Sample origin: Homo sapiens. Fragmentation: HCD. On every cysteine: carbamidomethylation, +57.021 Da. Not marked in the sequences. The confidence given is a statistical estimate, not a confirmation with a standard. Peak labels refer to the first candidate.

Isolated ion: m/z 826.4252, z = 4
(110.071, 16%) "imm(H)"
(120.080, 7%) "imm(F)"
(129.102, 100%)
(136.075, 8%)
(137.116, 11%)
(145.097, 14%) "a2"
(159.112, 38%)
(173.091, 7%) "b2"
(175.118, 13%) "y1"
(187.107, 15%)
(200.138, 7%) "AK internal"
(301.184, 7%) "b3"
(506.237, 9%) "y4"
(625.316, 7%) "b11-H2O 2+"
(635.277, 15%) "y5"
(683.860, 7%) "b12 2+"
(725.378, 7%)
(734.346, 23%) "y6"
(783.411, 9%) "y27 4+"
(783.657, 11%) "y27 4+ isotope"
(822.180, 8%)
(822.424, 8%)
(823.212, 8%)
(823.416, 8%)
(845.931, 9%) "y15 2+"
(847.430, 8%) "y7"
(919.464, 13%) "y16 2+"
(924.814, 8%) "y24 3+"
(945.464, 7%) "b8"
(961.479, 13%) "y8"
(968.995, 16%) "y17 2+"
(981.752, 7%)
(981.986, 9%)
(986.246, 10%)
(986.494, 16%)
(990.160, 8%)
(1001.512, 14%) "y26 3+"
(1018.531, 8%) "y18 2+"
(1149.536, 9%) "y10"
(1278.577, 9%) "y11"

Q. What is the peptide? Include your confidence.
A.
1. TAKTEWLDGKHVVFGKVKEGMNIVEAMER (prob. 99%)